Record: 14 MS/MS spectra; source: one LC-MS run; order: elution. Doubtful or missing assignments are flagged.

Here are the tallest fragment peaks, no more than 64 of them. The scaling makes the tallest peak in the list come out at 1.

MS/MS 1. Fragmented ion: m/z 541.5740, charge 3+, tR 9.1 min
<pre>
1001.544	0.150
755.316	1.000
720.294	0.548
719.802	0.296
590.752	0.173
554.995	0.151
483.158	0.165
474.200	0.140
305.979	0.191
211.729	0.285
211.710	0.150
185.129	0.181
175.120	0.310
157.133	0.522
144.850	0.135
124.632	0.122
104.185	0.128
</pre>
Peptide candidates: {"LAEEC(cam)EDRH(cam)NHR": 0.15, "LAEEC(cam)EDRHNH(cam)R": 0.15, "anything else": 0.70}
Positional isomers that this scan does not fully resolve.
Precursor neutral mass: 1621.700 Da
Ion assignments (first sequence):
* 157.133 = a2
* 175.120 = y1
* 185.129 = b2
* 590.752 = y8^2+
* 719.802 = y10^2+
* 755.316 = y11^2+

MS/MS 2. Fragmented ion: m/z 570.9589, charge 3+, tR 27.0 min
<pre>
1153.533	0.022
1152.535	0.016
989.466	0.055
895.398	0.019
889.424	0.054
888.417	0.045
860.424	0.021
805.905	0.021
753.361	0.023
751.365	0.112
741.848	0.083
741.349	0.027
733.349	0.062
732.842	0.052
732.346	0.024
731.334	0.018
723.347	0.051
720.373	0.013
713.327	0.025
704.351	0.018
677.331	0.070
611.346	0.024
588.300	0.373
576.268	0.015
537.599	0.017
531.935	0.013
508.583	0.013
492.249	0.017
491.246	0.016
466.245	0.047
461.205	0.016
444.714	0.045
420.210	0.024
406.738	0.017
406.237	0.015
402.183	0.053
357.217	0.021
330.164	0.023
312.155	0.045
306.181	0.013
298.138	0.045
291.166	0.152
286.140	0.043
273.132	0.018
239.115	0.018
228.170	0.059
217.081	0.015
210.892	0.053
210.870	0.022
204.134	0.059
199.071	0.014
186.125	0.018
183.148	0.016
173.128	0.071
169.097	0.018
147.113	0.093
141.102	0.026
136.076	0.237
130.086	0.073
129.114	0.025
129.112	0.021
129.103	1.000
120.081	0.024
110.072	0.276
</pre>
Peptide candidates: {"VKESLYTHYPAESGK via the M+2 peak": 0.99}
Elemental formula: C77H117N19O25; Intensity explained: 81%; Bond coverage: 12 of 14; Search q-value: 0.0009; Precursor neutral mass: 1709.855 Da (M+2 peak)
Ion assignments:
* 110.072 = H immonium
* 129.103 = y1-18
* 130.086 = y1-17
* 136.076 = Y immonium
* 141.102 = int PA-28
* 147.113 = y1
* 169.097 = int PA
* 186.125 = y2-18
* 199.071 = int ES-18
* 204.134 = y2
* 217.081 = int ES
* 228.170 = b2
* 239.115 = int TH
* 286.140 = y6-17^2+
* 291.166 = y3
* 298.138 = int PAE
* 312.155 = int ESL-18
* 330.164 = int ESL
* 357.217 = b3
* 420.210 = y4
* 444.714 = y8^2+
* 461.205 = int YPAE
* 491.246 = y5
* 588.300 = y6
* 732.346 = y13-18^2+
* 732.842 = y13-17^2+
* 733.349 = y7-18
* 741.349 = y13^2+
* 741.848 = y13^2+ 13C
* 751.365 = y7
* 753.361 = b13^2+
* 888.417 = y8
* 889.424 = y8 13C
* 989.466 = y9
* 1152.535 = y10
* 1153.533 = y10 13C

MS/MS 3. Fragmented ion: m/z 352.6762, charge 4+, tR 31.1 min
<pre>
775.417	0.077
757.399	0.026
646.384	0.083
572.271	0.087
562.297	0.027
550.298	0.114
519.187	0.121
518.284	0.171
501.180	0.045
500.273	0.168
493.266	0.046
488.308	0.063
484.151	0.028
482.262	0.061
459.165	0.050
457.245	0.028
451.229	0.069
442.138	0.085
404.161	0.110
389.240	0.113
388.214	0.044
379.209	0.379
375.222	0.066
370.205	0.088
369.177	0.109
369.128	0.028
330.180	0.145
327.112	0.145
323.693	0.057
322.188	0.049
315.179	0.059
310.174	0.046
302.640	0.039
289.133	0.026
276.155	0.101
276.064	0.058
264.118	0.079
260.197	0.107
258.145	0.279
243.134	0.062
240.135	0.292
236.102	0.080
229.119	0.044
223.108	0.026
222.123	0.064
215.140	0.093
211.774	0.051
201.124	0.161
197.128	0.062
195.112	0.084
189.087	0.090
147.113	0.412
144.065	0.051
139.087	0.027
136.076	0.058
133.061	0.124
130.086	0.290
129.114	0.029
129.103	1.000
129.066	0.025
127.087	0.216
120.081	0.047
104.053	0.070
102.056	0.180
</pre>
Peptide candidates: {"DC(cam)KDIEKELEK via the M+1 peak": 0.99}
Elemental formula: C58H99N15O23S; Intensity explained: 54%; Bond coverage: 9 of 10; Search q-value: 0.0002; Precursor neutral mass: 1406.676 Da (M+1 peak)
Ion assignments:
* 102.056 = E immonium
* 129.103 = y1-18
* 130.086 = y1-17
* 147.113 = y1
* 258.145 = y2-18
* 276.064 = b2
* 276.155 = y2
* 315.179 = y5-17^2+
* 323.693 = y5^2+
* 379.209 = y6-18^2+
* 388.214 = y6^2+
* 389.240 = y3
* 404.161 = b3
* 493.266 = y8-18^2+
* 500.273 = y4-18
* 501.180 = b4-18
* 518.284 = y4
* 519.187 = b4
* 646.384 = y5
* 757.399 = y6-18
* 775.417 = y6

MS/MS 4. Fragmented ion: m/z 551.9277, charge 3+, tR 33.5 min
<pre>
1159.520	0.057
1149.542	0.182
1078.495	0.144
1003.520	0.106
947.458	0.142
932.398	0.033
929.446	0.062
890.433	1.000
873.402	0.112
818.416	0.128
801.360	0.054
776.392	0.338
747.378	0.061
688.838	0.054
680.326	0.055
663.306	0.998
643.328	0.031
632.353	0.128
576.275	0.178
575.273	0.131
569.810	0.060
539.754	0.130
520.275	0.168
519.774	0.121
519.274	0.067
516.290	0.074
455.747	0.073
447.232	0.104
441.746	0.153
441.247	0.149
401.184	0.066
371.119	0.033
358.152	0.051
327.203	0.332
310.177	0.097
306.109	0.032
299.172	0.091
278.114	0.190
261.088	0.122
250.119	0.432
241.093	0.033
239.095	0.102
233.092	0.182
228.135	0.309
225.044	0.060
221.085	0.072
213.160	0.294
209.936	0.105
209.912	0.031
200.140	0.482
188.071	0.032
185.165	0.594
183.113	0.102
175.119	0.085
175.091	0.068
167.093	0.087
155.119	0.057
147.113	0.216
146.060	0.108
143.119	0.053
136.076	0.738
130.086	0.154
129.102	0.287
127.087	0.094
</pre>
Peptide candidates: {"NYNLAMEADH(cam)YKK": 0.50, "NYNLAMEADHYK(cam)K": 0.25, "anything else": 0.25}
Positional isomers that this scan does not fully resolve.
Precursor neutral mass: 1652.761 Da
Ion assignments (first sequence):
* 129.102 = y1-18
* 130.086 = y1-17
* 136.076 = Y immonium
* 147.113 = y1
* 250.119 = a2
* 261.088 = b2-17
* 278.114 = b2
* 299.172 = int NLA
* 539.754 = y8^2+
* 575.273 = y9^2+
* 576.275 = b5
* 632.353 = y4
* 680.326 = y11-17^2+
* 688.838 = y11^2+
* 747.378 = y5
* 818.416 = y6
* 929.446 = y7-18
* 947.458 = y7
* 1078.495 = y8
* 1149.542 = y9

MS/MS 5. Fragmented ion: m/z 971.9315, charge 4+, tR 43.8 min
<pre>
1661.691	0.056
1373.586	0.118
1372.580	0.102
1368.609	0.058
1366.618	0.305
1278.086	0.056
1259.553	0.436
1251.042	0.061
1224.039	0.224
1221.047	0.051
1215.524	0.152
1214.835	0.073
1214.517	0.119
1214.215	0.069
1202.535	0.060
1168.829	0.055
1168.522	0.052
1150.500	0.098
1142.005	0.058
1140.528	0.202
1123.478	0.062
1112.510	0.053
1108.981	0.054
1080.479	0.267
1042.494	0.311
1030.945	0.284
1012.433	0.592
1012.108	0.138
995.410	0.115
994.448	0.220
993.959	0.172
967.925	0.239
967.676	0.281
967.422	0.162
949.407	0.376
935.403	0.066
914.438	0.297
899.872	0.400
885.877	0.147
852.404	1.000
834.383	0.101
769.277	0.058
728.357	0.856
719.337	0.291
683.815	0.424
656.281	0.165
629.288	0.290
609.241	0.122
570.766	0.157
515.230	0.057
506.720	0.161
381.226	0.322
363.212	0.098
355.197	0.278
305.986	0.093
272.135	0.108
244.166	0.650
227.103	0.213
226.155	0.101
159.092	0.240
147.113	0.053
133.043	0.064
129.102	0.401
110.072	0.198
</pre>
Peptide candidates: {"RDEEVVWQC(cam)QNC(cam)GHVYVGTEAPEKC(cam)PVC(cam)DHPK via the M+1 peak": 0.99}
Elemental formula: C163H247N49O54S4; Intensity explained: 88%; Bond coverage: 21 of 31; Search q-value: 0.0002; Precursor neutral mass: 3883.697 Da (M+1 peak)
Ion assignments:
* 110.072 = H immonium
* 129.102 = y1-18
* 133.043 = C(cam) immonium
* 147.113 = y1
* 159.092 = W immonium
* 226.155 = y2-18
* 227.103 = int PE
* 244.166 = y2
* 272.135 = b2
* 355.197 = int PEK
* 363.212 = y3-18
* 381.226 = y3
* 506.720 = y8^2+
* 515.230 = int PEKC(cam)
* 570.766 = y9^2+
* 609.241 = int PVC(cam)DH
* 629.288 = b5
* 656.281 = y5
* 683.815 = y11^2+
* 719.337 = y12^2+
* 728.357 = b6
* 834.383 = y14^2+
* 852.404 = y7
* 899.872 = b14^2+
* 914.438 = b7
* 949.407 = b15^2+
* 967.422 = prec-17^4+
* 967.676 = prec-17^4+ 13C
* 967.925 = prec-17^4+ 13C2
* 993.959 = y17^2+
* 995.410 = y8-17
* 1012.433 = y8
* 1030.945 = b16^2+
* 1042.494 = b8
* 1080.479 = b17^2+
* 1108.981 = b18^2+
* 1140.528 = y9
* 1150.500 = b19-18^2+
* 1202.535 = b9
* 1215.524 = b20-17^2+
* 1224.039 = b20^2+
* 1251.042 = b21-17^2+
* 1259.553 = b21^2+
* 1366.618 = y11
* 1372.580 = b23^2+
* 1661.691 = b13

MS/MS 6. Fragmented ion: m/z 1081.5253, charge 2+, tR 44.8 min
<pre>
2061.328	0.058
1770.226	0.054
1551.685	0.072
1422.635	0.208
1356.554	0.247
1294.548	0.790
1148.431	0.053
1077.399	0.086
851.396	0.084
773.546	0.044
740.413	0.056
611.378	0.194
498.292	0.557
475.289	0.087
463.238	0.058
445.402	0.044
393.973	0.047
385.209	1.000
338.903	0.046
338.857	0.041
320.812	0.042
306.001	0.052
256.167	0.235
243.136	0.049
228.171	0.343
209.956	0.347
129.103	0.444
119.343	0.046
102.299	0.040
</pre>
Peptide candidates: {"(cam)-VVELLEKPAC(cam)DC(cam)TDEKAK": 0.40, "anything else": 0.60}
Precursor neutral mass: 2161.036 Da
Ion assignments:
* 129.103 = a1
* 228.171 = a2
* 243.136 = int EL
* 256.167 = b2
* 385.209 = b3
* 475.289 = y4
* 498.292 = b4
* 611.378 = b5
* 851.396 = y7
* 1294.548 = y11
* 1422.635 = y12
* 1551.685 = y13

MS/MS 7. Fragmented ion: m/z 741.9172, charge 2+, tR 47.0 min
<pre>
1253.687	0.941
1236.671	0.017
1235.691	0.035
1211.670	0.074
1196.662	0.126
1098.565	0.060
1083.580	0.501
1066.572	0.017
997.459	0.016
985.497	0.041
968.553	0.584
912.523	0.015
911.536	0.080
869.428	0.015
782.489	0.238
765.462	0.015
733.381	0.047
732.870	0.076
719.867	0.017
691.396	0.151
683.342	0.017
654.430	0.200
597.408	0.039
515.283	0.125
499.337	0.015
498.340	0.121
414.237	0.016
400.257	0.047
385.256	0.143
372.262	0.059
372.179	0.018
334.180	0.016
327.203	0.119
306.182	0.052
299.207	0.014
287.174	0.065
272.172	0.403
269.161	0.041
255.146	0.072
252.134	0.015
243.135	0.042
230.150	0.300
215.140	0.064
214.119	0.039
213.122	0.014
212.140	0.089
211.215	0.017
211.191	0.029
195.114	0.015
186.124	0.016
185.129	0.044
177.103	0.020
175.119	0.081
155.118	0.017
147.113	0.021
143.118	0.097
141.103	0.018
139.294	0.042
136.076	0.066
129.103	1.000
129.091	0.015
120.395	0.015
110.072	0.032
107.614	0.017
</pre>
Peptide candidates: {"TKGLN(deam)GEQGVIIPR": 0.99}
Elemental formula: C64H111N19O21; Error: -0.2 ppm; Intensity explained: 68%; Bond coverage: 13 of 13; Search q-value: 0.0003; Precursor neutral mass: 1481.820 Da
Ion assignments:
* 175.119 = y1
* 186.124 = int KG
* 212.140 = b2-18
* 213.122 = b2-17
* 230.150 = b2
* 255.146 = y2-17
* 269.161 = b3-18
* 272.172 = y2
* 287.174 = b3
* 299.207 = int KGL
* 372.262 = a4
* 385.256 = y3
* 400.257 = b4
* 414.237 = int KGLN(deam)
* 498.340 = y4
* 515.283 = b5
* 597.408 = y5
* 654.430 = y6
* 683.342 = b7-18
* 691.396 = y13^2+
* 765.462 = y7-17
* 782.489 = y7
* 911.536 = y8
* 968.553 = y9
* 985.497 = b10
* 1083.580 = y10
* 1196.662 = y11
* 1211.670 = b12
* 1253.687 = y12

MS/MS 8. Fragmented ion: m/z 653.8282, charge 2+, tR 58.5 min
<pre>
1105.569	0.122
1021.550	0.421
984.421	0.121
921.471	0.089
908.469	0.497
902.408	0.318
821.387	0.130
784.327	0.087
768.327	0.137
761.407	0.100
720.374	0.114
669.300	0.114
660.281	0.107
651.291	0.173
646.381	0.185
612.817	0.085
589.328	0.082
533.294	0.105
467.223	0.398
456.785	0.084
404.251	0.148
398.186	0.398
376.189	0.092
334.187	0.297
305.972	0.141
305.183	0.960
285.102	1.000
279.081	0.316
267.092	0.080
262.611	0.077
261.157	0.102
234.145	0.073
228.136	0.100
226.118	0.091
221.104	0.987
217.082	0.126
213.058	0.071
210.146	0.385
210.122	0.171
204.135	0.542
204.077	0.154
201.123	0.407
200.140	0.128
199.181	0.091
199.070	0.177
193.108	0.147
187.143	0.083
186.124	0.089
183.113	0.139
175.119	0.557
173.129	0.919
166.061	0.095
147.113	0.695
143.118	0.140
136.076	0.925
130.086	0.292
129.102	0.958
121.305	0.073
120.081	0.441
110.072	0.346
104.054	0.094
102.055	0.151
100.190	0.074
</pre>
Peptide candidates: {"M(ox)HLFDIEVTGK via the M+1 peak": 0.99}
Elemental formula: C58H92N14O18S; Intensity explained: 64%; Bond coverage: 9 of 10; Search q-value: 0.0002; Precursor neutral mass: 1305.642 Da (M+1 peak)
Ion assignments:
* 102.055 = E immonium
* 104.054 = M immonium
* 110.072 = H immonium
* 120.081 = F immonium
* 129.102 = y1-18
* 130.086 = y1-17
* 147.113 = y1
* 173.129 = int VT-28
* 183.113 = int VT-18
* 186.124 = y2-18
* 201.123 = int VT
* 204.135 = y2
* 221.104 = b2-64
* 267.092 = b2-18
* 285.102 = b2
* 305.183 = y3
* 334.187 = b3-64
* 376.189 = int LFD
* 398.186 = b3
* 404.251 = y4
* 533.294 = y5
* 646.381 = y6
* 660.281 = b5
* 761.407 = y7
* 902.408 = b7
* 908.469 = y8
* 1021.550 = y9

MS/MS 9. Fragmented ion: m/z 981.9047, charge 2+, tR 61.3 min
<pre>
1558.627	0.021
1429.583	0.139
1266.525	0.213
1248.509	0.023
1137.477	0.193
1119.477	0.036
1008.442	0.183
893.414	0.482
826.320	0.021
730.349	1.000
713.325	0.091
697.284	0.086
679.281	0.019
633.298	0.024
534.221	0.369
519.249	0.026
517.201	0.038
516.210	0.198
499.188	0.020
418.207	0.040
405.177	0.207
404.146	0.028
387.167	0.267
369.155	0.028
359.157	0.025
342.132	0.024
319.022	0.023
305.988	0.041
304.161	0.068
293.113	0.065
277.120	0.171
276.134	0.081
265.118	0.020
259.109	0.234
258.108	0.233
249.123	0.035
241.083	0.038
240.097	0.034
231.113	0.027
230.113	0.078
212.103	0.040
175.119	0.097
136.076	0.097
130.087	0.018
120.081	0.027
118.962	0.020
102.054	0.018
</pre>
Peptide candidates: {"(fo)-FTQEYEEDYPNTNER": 0.85, "anything else": 0.15}
Elemental formula: C84H115N21O34; Error: +1.7 ppm; Intensity explained: 93%; Bond coverage: 13 of 14; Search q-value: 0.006; Precursor neutral mass: 1961.795 Da
Ion assignments:
* 102.054 = E immonium
* 120.081 = F immonium
* 136.076 = Y immonium
* 175.119 = y1
* 212.103 = int PN
* 230.113 = int TQ
* 240.097 = int QE-18
* 249.123 = a2
* 258.108 = int QE
* 259.109 = b2-18
* 265.118 = int EY-28
* 277.120 = b2
* 293.113 = int EY
* 304.161 = y2
* 359.157 = int TQE
* 387.167 = b3-18
* 405.177 = b3
* 418.207 = y3
* 516.210 = b4-18
* 517.201 = b4-17
* 519.249 = y4
* 534.221 = b4
* 633.298 = y5
* 679.281 = b5-18
* 697.284 = b5
* 713.325 = y6-17
* 730.349 = y6
* 826.320 = b6
* 893.414 = y7
* 1008.442 = y8
* 1119.477 = y9-18
* 1137.477 = y9
* 1248.509 = y10-18
* 1266.525 = y10
* 1429.583 = y11
* 1558.627 = y12

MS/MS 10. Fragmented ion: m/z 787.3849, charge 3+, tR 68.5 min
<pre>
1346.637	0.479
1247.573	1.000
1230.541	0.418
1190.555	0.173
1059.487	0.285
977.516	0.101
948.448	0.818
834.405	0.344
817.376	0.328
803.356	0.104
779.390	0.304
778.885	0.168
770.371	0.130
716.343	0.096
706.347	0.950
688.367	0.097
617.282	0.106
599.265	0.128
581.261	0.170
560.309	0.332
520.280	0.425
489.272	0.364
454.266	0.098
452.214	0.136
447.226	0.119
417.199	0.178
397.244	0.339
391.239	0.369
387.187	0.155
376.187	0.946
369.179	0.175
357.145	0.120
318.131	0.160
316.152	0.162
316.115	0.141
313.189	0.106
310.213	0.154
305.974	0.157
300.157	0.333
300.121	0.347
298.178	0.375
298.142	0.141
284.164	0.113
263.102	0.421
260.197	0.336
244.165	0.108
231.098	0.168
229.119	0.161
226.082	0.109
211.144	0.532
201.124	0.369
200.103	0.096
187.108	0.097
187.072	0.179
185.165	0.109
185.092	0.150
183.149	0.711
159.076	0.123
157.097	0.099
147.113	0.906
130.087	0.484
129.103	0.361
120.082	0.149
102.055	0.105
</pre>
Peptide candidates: {"ADISTEVSPIVGNQNQGEEMIK via the M+1 peak": 0.99}
Elemental formula: C98H163N27O38S; Intensity explained: 79%; Bond coverage: 16 of 21; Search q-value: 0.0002; Precursor neutral mass: 2359.133 Da (M+1 peak)
Ion assignments:
* 102.055 = E immonium
* 129.103 = y1-18
* 130.087 = y1-17
* 147.113 = y1
* 157.097 = int VG
* 159.076 = a2
* 183.149 = int PI-28
* 185.092 = int SP
* 187.072 = b2
* 187.108 = int VS
* 201.124 = int IS
* 211.144 = int PI
* 229.119 = int DI
* 231.098 = int TE
* 260.197 = y2
* 284.164 = int VSP
* 298.142 = int DIS-18
* 298.178 = int SPI
* 300.121 = int STE-18
* 300.157 = b3
* 310.213 = int PIV
* 316.115 = int GEE
* 316.152 = int DIS
* 318.131 = int STE
* 369.179 = b4-18
* 387.187 = b4
* 391.239 = y3
* 397.244 = int VSPI
* 417.199 = int DIST
* 520.280 = y4
* 599.265 = b6-18
* 617.282 = b6
* 706.347 = y6
* 716.343 = b7
* 770.371 = y14-17^2+
* 778.885 = y14^2+
* 779.390 = y14^2+ 13C
* 817.376 = y7-17
* 834.405 = y7
* 948.448 = y8
* 1059.487 = y9-17
* 1190.555 = y10
* 1230.541 = y11-17
* 1247.573 = y11
* 1346.637 = y12

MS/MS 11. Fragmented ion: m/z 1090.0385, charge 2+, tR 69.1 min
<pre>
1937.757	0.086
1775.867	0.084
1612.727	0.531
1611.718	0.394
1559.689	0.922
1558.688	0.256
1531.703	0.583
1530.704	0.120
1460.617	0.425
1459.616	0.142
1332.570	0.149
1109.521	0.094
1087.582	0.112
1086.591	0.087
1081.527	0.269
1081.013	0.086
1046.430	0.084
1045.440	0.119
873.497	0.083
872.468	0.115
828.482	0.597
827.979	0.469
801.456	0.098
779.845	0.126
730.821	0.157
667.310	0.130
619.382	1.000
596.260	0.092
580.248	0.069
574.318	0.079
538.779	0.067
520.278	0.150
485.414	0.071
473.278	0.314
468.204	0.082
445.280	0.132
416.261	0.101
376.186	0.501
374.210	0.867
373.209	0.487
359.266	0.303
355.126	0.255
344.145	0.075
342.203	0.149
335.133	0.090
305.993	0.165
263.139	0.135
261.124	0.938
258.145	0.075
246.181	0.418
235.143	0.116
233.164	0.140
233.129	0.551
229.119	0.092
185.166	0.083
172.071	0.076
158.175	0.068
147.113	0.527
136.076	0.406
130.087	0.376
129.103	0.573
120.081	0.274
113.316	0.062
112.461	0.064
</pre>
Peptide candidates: {"NGYEYRFDNTAQVPYLVK via the M+2 peak": 0.99}
Elemental formula: C100H145N25O30; Intensity explained: 39%; Bond coverage: 9 of 17; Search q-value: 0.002; Precursor neutral mass: 2178.062 Da (M+2 peak)
Ion assignments:
* 120.081 = F immonium
* 129.103 = y1-18
* 130.087 = y1-17
* 136.076 = Y immonium
* 147.113 = y1
* 172.071 = b2
* 246.181 = y2
* 335.133 = b3
* 359.266 = y3
* 473.278 = int VPYL
* 580.248 = b9^2+
* 619.382 = y5
* 779.845 = b13^2+
* 1045.440 = b8
* 1459.616 = b12
* 1460.617 = b12 13C
* 1558.688 = b13
* 1559.689 = b13 13C

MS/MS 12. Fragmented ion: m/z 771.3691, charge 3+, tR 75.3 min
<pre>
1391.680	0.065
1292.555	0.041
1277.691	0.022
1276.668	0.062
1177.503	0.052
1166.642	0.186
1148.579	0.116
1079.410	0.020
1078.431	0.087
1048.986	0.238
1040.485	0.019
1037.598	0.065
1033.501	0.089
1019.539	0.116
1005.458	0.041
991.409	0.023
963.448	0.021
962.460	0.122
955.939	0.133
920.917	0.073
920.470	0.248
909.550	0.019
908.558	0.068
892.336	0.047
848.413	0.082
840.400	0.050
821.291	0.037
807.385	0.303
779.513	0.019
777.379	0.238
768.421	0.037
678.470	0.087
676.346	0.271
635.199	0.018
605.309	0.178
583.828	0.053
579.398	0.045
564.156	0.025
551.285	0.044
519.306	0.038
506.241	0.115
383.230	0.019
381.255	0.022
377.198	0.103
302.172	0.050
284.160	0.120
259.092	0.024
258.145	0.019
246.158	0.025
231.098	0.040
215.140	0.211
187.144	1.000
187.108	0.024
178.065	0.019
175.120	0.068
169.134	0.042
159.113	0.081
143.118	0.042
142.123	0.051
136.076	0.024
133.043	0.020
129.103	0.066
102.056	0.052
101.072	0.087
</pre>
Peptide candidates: {"TISVAC(cam)C(cam)QDKEVLMAVEMAR via the M+1 peak": 0.99}
Elemental formula: C94H163N27O32S4; Intensity explained: 66%; Bond coverage: 15 of 19; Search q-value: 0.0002; Precursor neutral mass: 2311.085 Da (M+1 peak)
Ion assignments:
* 101.072 = Q immonium
* 102.056 = E immonium
* 133.043 = C(cam) immonium
* 159.113 = int SV-28
* 175.120 = y1
* 187.108 = int SV
* 187.144 = a2
* 215.140 = b2
* 246.158 = y2
* 258.145 = int KE
* 284.160 = b3-18
* 302.172 = b3
* 377.198 = y3
* 383.230 = b4-18
* 506.241 = y4
* 564.156 = int C(cam)C(cam)QD
* 605.309 = y5
* 676.346 = y6
* 807.385 = y7
* 840.400 = y14^2+
* 920.470 = y8
* 955.939 = y16^2+
* 1005.458 = y17^2+
* 1019.539 = y9
* 1048.986 = y18^2+
* 1148.579 = y10
* 1276.668 = y11
* 1292.555 = b11

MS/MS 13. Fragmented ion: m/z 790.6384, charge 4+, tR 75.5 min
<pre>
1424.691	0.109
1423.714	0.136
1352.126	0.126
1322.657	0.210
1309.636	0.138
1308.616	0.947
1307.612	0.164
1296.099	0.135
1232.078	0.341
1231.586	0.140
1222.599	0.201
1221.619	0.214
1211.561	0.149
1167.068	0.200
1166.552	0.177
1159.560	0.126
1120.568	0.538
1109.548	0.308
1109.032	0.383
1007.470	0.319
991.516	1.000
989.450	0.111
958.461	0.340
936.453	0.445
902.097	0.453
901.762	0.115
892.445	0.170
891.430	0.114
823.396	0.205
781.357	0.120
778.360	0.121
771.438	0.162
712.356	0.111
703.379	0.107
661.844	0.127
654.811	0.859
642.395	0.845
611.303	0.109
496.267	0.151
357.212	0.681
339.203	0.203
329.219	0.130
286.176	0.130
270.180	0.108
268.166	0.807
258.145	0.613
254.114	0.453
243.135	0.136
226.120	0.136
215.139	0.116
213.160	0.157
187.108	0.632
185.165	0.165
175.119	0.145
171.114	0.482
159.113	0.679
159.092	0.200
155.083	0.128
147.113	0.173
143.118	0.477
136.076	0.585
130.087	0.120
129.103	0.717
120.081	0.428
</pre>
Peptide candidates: {"VSVAVLEEN(deam)GRSAMQYTTTEGYEPLREK via the M+1 peak": 0.90}
Elemental formula: C135H216N36O49S; Intensity explained: 65%; Bond coverage: 15 of 27; Precursor neutral mass: 3158.524 Da (M+1 peak)
Ion assignments:
* 129.103 = y1-18
* 130.087 = y1-17
* 136.076 = Y immonium
* 143.118 = int VA-28
* 147.113 = y1
* 159.113 = a2
* 171.114 = int VA
* 185.165 = int VL-28
* 187.108 = b2
* 213.160 = int VL
* 215.139 = int LE-28
* 243.135 = int LE
* 258.145 = y2-18
* 268.166 = b3-18
* 270.180 = int VAV
* 286.176 = b3
* 329.219 = a4
* 339.203 = b4-18
* 357.212 = b4
* 496.267 = y8^2+
* 611.303 = y10^2+
* 642.395 = y5
* 661.844 = y11^2+
* 712.356 = y12^2+
* 771.438 = y6
* 901.762 = y23^3+
* 902.097 = y23^3+ 13C
* 958.461 = y25^3+
* 991.516 = y8
* 1109.032 = y19^2+
* 1120.568 = y9
* 1166.552 = y20^2+
* 1221.619 = y10
* 1307.612 = b24^2+
* 1322.657 = y11
* 1352.126 = y23^2+
* 1423.714 = y12

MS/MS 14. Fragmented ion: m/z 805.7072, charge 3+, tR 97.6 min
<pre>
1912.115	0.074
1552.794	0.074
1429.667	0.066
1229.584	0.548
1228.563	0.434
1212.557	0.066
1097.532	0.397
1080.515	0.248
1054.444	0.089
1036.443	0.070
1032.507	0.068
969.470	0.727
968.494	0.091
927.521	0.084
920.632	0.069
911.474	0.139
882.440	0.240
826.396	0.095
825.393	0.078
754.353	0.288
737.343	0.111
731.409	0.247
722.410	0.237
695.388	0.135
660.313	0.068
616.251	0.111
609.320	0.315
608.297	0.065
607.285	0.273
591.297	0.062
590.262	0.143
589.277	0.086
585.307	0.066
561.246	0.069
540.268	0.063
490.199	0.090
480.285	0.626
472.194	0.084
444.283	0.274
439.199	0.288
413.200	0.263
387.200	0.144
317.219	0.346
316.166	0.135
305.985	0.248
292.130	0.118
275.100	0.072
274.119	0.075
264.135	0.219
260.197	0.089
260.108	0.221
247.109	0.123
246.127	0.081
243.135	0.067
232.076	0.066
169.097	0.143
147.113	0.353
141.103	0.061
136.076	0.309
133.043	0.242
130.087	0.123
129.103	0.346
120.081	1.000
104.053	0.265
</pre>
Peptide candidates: {"QYFPAFAC(cam)SIMQSC(cam)LEYGLK via the M+2 peak": 0.99}
Elemental formula: C109H161N25O31S3; Intensity explained: 73%; Bond coverage: 15 of 19; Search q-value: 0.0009; Precursor neutral mass: 2414.100 Da (M+2 peak)
Ion assignments:
* 104.053 = M immonium
* 120.081 = F immonium
* 129.103 = y1-18
* 130.087 = y1-17
* 133.043 = C(cam) immonium
* 136.076 = Y immonium
* 141.103 = int PA-28
* 147.113 = y1
* 169.097 = int PA
* 232.076 = int AC(cam)
* 243.135 = int LE
* 260.108 = int MQ
* 260.197 = y2
* 264.135 = a2
* 274.119 = b2-18
* 275.100 = b2-17
* 292.130 = b2
* 316.166 = int FPA
* 317.219 = y3
* 387.200 = int PAFA
* 439.199 = b3
* 480.285 = y4
* 490.199 = int SC(cam)LE
* 540.268 = y9-18^2+
* 589.277 = b5-18
* 590.262 = b5-17
* 607.285 = b5
* 609.320 = y5
* 722.410 = y6
* 754.353 = b6
* 825.393 = b7
* 826.396 = b7 13C
* 882.440 = y7
* 969.470 = y8
* 1054.444 = b9-18
* 1080.515 = y9-17
* 1097.532 = y9
* 1228.563 = y10

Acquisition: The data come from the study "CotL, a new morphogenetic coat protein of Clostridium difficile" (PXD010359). The sample is from Clostridioides difficile 630. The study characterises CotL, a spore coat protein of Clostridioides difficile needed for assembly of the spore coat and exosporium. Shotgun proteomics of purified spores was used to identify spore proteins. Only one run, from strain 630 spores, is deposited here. Experimental condition: strain: 630; material: spores; extract: total spore proteins, urea 8 M. Digest: trypsin. Instrument: Q Exactive HF, HCD.